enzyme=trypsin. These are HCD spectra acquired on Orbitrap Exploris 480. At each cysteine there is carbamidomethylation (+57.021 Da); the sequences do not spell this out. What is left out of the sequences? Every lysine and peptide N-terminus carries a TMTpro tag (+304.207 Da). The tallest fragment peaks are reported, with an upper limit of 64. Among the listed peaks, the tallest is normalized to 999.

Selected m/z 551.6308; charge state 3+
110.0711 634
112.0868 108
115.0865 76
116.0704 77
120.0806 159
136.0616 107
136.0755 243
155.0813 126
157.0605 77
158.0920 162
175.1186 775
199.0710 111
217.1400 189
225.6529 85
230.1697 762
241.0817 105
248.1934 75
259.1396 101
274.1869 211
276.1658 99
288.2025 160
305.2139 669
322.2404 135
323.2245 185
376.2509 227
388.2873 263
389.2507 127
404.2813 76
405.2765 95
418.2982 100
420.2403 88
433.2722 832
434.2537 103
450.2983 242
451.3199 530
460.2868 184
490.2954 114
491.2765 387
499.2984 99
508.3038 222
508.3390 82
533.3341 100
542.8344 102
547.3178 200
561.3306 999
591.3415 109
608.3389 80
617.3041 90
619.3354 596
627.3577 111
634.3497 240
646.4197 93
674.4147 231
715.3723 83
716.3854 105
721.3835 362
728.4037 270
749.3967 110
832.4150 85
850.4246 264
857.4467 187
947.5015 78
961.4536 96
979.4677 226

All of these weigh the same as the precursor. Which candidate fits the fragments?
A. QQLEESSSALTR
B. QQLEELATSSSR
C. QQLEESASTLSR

Option: A; peptide: QQLEESSSALTR.

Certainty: 0.99
What each peak is: [(112.0868, "immonium R-NH3"), (158.0920, "y1-NH3"), (175.1186, "y1"), (259.1396, "y2-NH3"), (276.1658, "y2"), (305.2139, "cleaved tag"), (389.2507, "y3"), (405.2765, "a1"), (433.2722, "b1"), (460.2868, "y4"), (533.3341, "a2"), (547.3178, "y5"), (561.3306, "b2"), (634.3497, "y6"), (646.4197, "a3"), (674.4147, "b3"), (721.3835, "y7"), (832.4150, "y8-H2O"), (850.4246, "y8"), (961.4536, "y9-H2O"), (979.4677, "y9")]